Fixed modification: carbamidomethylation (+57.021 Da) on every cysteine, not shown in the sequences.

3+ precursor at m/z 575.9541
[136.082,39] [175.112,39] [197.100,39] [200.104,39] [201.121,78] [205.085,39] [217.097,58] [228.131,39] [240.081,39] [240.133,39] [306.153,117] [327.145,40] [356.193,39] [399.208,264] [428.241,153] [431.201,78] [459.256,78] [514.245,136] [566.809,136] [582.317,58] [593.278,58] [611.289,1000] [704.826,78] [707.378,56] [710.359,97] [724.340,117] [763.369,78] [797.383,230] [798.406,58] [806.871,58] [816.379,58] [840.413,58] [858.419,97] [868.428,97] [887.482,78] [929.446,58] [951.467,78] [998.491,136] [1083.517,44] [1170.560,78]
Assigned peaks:
200.104 internal-QA
201.121 b2
306.153 y5++
356.193 internal-VQQ
399.208 y3
514.245 y4
593.278 y5-H2O
611.289 y5
704.826 y13-H2O++
710.359 y6
763.369 y14++
797.383 y7
840.413 b8-H2O
858.419 b8
868.428 y8
998.491 b10-H2O
1083.517 y10
1170.560 y11
Best hit: LSVQQSSQASVPDSHR
ID confidence: firm
Next best: none in contention
Chemical formula: C70H116N24O27 | Calculated monoisotopic mass: 1724.8442 Da | Matched intensity: 66% | Backbone bonds with an ion: 9 of 15 | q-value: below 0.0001

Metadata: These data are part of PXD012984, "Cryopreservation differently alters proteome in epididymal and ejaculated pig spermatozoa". Species: Sus scrofa domesticus. Experimental condition: material: spermatozoa. Digestion protease: trypsin. The peptides were measured on TripleTOF 5600.